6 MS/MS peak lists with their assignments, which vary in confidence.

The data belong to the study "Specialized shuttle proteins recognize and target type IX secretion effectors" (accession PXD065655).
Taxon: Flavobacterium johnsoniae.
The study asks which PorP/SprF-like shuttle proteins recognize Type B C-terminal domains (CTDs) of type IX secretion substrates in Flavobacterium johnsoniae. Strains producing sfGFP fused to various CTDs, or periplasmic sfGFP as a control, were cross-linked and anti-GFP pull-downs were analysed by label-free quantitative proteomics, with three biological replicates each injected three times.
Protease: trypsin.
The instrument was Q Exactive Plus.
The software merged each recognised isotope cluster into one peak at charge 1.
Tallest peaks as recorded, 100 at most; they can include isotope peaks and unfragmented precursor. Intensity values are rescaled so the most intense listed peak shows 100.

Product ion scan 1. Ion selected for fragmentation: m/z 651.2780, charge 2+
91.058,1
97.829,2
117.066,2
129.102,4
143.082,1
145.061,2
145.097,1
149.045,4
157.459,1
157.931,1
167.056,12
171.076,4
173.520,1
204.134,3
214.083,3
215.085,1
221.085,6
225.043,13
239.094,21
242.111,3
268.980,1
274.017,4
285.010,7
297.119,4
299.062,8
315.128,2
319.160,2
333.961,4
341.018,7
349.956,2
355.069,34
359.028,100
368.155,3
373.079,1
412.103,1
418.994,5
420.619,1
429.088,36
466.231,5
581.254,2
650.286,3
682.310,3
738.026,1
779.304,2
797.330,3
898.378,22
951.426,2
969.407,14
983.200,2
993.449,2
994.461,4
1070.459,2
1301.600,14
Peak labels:
y8+ 898.378
y9+ 969.407
y4+ 466.231
y1-H2O+ 129.102
y7+ 797.330
b3-H2O+ 214.083
y2+ 204.134
y6+ 682.310
a2+ 117.066
b4-H2O+ 315.128
y3+ 319.160
b2+ 145.061
y5+ 581.254
y10+ 1070.459
ID: GSSTATS[Formyl]TDFDGK
Confidence in the match: highly likely, 85%
Calculated monoisotopic mass: 1300.5419 Da

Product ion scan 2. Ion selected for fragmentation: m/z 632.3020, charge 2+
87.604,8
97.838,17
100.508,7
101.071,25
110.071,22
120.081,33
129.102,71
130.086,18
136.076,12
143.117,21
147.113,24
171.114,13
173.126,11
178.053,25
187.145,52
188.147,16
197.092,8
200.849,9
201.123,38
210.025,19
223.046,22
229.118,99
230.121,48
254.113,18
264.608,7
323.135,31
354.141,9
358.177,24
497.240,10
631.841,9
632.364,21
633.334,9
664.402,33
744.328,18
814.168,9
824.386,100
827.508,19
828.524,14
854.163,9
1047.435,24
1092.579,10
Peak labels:
y8+ 824.386
b4-H2O+ 323.135
b3+ 254.113
Y immonium 136.076
b6+ 497.240
b2+ 197.092
ID: [Formyl]-APGSVGASSYPSR
Confidence in the match: about even, 40%

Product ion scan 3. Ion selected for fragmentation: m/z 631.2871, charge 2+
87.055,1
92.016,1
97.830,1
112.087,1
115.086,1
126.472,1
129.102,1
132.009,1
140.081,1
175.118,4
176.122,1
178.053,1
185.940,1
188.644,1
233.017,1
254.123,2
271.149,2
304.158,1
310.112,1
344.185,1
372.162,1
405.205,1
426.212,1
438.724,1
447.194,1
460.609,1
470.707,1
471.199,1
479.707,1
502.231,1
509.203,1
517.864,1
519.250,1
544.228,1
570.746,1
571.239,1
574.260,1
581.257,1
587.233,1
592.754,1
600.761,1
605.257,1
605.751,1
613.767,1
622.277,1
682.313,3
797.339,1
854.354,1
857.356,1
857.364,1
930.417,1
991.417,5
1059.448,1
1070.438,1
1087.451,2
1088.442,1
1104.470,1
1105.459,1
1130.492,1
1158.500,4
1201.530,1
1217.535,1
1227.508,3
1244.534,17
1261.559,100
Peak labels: no assignments
ID: none found

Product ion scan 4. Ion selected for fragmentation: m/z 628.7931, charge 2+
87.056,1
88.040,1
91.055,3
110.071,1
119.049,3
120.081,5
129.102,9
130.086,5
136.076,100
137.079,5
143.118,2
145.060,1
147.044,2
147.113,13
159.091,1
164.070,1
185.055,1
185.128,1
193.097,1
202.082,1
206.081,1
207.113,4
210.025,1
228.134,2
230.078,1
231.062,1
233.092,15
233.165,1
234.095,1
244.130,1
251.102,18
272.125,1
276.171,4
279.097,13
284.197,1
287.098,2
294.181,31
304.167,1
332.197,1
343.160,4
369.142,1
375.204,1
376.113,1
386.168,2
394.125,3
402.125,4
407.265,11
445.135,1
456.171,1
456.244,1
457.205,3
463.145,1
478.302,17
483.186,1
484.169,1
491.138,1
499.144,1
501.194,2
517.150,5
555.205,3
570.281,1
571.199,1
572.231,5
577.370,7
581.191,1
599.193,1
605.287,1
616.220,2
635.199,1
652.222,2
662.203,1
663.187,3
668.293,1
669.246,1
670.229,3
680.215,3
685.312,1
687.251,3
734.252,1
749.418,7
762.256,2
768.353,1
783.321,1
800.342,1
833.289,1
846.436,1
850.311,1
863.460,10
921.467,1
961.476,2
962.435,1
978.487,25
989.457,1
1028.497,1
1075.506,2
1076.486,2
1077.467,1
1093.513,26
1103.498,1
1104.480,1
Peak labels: no assignments
ID: no reliable match

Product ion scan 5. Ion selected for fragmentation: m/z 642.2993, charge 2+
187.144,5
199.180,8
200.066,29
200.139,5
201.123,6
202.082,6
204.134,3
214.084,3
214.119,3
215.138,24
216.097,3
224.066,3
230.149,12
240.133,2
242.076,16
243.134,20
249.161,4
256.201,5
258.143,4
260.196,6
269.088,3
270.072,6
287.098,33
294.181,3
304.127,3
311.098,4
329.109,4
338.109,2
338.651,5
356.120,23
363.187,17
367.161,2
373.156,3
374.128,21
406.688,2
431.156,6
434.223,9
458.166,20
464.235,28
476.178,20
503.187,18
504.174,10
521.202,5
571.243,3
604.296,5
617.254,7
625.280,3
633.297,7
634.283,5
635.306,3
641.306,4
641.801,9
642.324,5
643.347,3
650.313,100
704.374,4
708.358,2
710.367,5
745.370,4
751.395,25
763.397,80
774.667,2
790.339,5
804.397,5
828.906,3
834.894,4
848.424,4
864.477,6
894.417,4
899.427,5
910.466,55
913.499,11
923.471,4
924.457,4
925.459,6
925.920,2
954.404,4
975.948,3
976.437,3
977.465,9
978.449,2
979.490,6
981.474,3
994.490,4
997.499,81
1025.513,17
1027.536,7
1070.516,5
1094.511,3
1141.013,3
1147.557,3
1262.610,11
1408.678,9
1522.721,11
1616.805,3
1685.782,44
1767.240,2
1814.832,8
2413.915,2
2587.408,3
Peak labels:
y5+ 650.313
y8+ 997.499
y6+ 763.397
y7+ 910.466
b2+ 287.098
y4+ 464.235
b3-H2O+ 356.120
b3+ 374.128
b4-H2O+ 503.187
y3+ 363.187
b4-NH3+ 504.174
parent-H2O++ 633.297
b5-NH3+ 617.254
internal NS 202.082
b2-NH3+ 270.072
y8-H2O+ 979.490
b4+ 521.202
b5+ 634.283
y2-H2O+ 258.143
b2-H2O+ 269.088
y9-NH3+ 1094.511
ID: D[Carbamidomethyl]NSFIWTSEK
Confidence in the match: more likely than not, 65%
Not ruled out: [Carbamidomethyl]-DNSFIWTSEK (less likely, 10%)

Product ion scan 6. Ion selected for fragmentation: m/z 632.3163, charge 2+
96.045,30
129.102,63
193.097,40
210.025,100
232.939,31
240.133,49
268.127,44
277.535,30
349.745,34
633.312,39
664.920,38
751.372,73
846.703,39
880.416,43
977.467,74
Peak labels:
y9+ 977.467
y7+ 751.372
ID: KGTEPM[Oxidation]QIISGS
Confidence in the match: less likely, 35%